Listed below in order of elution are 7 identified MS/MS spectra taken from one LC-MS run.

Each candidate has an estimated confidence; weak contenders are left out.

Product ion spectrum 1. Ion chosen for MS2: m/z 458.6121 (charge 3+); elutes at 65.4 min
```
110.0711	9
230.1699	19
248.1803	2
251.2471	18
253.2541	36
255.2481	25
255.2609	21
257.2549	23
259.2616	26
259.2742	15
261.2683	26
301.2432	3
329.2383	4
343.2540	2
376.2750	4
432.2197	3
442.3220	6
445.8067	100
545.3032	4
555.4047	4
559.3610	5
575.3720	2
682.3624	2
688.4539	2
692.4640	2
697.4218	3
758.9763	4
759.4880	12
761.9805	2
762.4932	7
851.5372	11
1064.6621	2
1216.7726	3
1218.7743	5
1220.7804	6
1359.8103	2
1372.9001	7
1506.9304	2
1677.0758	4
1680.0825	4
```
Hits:
- (tmt)-VLIHHIEAGR 90%
Fragment annotation: whole tag at 230.17, imm(H) at 110.07, b2 at 442.32, y5 at 545.30, b3 at 555.40, b1 at 329.24, y4 at 432.22, a1 at 301.24, y6 at 682.36, b4 at 692.46

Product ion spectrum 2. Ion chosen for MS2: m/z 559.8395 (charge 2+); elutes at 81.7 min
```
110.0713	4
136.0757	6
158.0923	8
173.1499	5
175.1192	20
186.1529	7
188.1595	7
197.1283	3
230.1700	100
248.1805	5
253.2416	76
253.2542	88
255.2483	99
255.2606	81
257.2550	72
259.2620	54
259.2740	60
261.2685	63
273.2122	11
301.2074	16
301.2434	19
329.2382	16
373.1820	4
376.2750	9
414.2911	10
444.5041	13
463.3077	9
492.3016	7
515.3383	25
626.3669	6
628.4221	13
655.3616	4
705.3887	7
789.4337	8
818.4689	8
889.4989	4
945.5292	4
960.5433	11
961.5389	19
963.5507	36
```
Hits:
- (tmt)-ALTLTSGAR 90%
Fragment annotation: whole tag at 230.17, b3 at 515.34, y1 at 175.12, b1 at 301.21, b4 at 628.42, a1 at 273.21, b2 at 414.29, y8 at 818.47, y1-NH3 at 158.09, y7 at 705.39, y4-NH3 at 373.18

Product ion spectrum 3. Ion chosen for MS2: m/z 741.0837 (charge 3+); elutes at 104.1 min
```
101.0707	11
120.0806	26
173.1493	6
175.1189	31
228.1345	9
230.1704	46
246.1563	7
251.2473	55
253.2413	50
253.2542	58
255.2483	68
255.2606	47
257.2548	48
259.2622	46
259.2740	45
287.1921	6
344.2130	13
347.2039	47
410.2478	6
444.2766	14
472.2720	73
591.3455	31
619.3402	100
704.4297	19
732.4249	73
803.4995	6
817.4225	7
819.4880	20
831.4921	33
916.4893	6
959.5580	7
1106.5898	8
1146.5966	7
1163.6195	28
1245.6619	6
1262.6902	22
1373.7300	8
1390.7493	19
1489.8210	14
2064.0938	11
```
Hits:
- (tmt)-GGQFLVQVGATDK(tmt)DTAR 99%
Fragment annotation: b4 at 619.34, b5 at 732.42, b3 at 472.27, y3 at 347.20, whole tag at 230.17, b6 at 831.49, y1 at 175.12, a4 at 591.35, y9 at 1163.62, imm(F) at 120.08, y10 at 1262.69, y5 at 819.49, a5 at 704.43, y11 at 1390.75, y12 at 1489.82, a3 at 444.28, b2 at 344.21, imm(Q) at 101.07, VQ internal at 228.13, y11-NH3 at 1373.73, y9-NH3 at 1146.60, y2 at 246.16, b7 at 959.56, b1 at 287.19, y5++ at 410.25, y10-NH3 at 1245.66, a6 at 803.50

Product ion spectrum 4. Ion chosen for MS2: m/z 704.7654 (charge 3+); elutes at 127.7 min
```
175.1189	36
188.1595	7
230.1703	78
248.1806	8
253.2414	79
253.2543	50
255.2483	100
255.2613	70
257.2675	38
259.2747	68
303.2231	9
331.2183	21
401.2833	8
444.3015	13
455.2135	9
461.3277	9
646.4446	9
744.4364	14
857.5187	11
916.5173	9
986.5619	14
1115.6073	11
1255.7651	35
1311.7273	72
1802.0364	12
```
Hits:
- (tmt)-TLK(tmt)PVEEITGNIAIR 99%
Fragment annotation: whole tag at 230.17, y12 at 1311.73, y1 at 175.12, b7 at 1255.77, b1 at 331.22, y7 at 744.44, y9 at 986.56, b2 at 444.30, y10 at 1115.61, y8 at 857.52, PVEE internal at 455.21, a1 at 303.22, b3++ at 401.28

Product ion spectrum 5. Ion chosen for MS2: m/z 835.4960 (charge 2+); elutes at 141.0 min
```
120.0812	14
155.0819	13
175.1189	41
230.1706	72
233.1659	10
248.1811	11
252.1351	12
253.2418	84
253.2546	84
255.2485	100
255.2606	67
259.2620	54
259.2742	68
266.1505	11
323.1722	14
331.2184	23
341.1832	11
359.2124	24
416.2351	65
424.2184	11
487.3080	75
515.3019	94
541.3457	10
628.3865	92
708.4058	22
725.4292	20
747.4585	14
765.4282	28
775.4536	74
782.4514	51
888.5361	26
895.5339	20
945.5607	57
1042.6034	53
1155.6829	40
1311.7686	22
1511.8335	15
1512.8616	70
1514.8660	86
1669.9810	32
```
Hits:
- (tmt)-EGVIFIGPPATAIR 99%
Fragment annotation: b3 at 515.30, b4 at 628.39, a3 at 487.31, b5 at 775.45, whole tag at 230.17, b2 at 416.24, b7 at 945.56, b8 at 1042.60, y8 at 782.45, y1 at 175.12, y11 at 1155.68, precursor at 1669.98, y8-NH3 at 765.43, b6 at 888.54, b1 at 359.21, a1 at 331.22, y7-NH3 at 708.41, y7 at 725.43, y9 at 895.53, a5 at 747.46, imm(F) at 120.08, GPPA internal at 323.17, GP internal at 155.08, GPP internal at 252.14, PPA internal at 266.15, PATA internal at 341.18

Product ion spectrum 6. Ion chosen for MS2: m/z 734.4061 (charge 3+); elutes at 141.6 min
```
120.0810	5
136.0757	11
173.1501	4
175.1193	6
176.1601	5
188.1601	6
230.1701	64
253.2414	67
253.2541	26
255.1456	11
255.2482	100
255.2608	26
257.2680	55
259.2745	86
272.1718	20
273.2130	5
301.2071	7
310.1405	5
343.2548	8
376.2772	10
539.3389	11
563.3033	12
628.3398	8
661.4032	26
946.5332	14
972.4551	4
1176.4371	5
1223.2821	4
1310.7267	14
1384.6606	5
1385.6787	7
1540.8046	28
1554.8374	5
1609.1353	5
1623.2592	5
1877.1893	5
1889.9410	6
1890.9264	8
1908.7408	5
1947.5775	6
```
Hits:
- (tmt)-AFDK(tmt)YGDIGDIYIPR 90%
Fragment annotation: whole tag at 230.17, b10 at 1540.80, y5 at 661.40, y2 at 272.17, y8 at 946.53, b3 at 563.30, imm(Y) at 136.08, y2-NH3 at 255.15, b7++ at 628.34, b1 at 301.21, y1 at 175.12, a1 at 273.21, imm(F) at 120.08

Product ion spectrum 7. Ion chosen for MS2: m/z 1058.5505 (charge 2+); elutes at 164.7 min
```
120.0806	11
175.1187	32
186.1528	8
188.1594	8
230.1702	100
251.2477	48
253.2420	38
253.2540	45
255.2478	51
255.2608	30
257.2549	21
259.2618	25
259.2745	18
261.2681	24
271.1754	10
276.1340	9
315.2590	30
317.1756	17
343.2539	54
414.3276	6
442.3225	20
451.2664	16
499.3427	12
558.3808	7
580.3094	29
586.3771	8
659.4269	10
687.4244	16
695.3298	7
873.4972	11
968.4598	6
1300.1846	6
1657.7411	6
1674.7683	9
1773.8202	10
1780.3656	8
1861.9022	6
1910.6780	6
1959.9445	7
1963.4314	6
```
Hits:
- (tmt)-LVGSTWFQATTDEYIR 99%
Fragment annotation: whole tag at 230.17, b1 at 343.25, y1 at 175.12, a1 at 315.26, y4 at 580.31, b2 at 442.32, b5 at 687.42, y3 at 451.27, b3 at 499.34, imm(F) at 120.08, b6 at 873.50, y2-NH3 at 271.18, a5 at 659.43, y15 at 1773.82, y14 at 1674.77, b4 at 586.38, y5 at 695.33, a4 at 558.38, a2 at 414.33, y8 at 968.46, y14-NH3 at 1657.74

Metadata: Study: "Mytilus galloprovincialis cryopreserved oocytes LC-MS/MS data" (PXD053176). Species: Mytilus galloprovincialis. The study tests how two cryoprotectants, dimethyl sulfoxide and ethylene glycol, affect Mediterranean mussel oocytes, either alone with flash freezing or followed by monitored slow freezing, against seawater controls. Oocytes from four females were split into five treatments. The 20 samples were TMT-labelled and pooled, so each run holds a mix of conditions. Conditions of this sample: material: oocytes; multiplexed conditions: seawater control, DMSO 1.5 M, ethylene glycol 1.5 M, each cryoprotectant with flash freezing or monitored slow freezing; fraction: 6. Proteolytic enzyme: trypsin. Analysis was carried out on LTQ Orbitrap Elite.